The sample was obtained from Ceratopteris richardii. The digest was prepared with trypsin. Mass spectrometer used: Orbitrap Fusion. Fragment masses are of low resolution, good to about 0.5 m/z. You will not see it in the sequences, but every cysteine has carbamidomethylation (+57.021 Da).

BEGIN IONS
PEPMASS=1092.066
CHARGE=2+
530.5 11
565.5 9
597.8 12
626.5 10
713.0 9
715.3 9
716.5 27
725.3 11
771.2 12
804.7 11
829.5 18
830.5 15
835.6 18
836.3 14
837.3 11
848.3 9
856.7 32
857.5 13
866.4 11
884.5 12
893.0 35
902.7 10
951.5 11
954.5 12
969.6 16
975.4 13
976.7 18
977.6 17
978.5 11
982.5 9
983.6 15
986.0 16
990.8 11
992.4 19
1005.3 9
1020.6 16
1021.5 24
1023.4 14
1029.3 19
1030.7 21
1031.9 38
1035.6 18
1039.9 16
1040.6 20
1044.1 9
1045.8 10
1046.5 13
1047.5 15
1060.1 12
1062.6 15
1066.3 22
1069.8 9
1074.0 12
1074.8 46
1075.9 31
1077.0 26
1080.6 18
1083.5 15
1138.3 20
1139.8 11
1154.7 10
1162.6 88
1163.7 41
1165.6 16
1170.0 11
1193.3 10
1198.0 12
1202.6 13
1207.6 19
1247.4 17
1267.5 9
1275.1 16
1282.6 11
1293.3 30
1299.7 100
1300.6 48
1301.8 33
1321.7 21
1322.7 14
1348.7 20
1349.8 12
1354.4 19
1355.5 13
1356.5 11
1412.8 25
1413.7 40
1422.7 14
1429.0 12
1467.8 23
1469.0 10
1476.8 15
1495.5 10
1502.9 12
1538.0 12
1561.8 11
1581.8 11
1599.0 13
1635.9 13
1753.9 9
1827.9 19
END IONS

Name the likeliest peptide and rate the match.
  LVADDAWLHGEFISVVQQR (confidence 0.99)

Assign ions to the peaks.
[(530.5, "y(4)+"), (716.5, "y(6)+"), (829.5, "y(7)+"), (1162.6, "y(10)+"), (1299.7, "y(11)+"), (1412.8, "y(12)+"), (1599.0, "y(13)+"), (835.6, "y(14)++"), (893.0, "y(15)++"), (986.0, "y(17)++"), (1035.6, "y(18)++"), (771.2, "b(7)+"), (884.5, "b(8)+"), (1021.5, "b(9)+"), (1207.6, "b(11)+"), (1467.8, "b(13)+"), (866.4, "b(8)-H2O+"), (1635.9, "b(15)-H2O+"), (1163.7, "y(10)+ isotope"), (1300.6, "y(11)+ isotope")]

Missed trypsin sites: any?
It has none.

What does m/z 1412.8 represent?
The annotation at m/z 1412.8 is y(12)+, which stands for the last 12 residues (LHGEFISVVQQR), charge 1+.